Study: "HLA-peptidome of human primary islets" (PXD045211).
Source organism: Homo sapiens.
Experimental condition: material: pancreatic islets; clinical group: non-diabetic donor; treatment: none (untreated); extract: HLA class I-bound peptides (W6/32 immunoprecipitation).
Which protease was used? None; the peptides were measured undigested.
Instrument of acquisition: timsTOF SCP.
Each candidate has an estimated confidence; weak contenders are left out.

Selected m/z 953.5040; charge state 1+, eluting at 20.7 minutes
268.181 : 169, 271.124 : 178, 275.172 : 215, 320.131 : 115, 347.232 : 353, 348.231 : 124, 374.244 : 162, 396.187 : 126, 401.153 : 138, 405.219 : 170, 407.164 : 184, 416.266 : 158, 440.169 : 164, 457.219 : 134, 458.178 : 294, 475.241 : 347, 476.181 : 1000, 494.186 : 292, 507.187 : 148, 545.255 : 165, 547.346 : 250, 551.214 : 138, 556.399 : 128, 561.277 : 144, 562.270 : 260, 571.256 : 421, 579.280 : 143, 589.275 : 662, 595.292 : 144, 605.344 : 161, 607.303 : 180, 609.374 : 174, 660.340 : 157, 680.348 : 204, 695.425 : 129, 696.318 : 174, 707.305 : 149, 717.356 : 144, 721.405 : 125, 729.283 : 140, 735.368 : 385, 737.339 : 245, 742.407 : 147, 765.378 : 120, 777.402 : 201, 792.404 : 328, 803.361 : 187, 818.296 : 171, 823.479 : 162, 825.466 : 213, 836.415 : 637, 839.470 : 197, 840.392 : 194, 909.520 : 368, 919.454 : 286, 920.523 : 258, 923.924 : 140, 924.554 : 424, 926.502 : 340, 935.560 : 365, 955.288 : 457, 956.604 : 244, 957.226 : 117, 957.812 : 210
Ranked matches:
* TMSSSIKTV [99%]
Modified residues: none; Error: +7.1 ppm; Explained intensity: 28%; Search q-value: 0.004; Taxon: Homo sapiens; Neutral mass: 952.497 Da; Residues the ladder does not order: T1-M2
Ion assignments:
b3	320.131
y3	347.232
y3 M+1	348.231
b4	407.164
b5-H2O	476.181
b5	494.186
y5	547.346
b6-H2O	589.275
b7-H2O	717.356
y7	721.405
b7	735.368
b8	836.415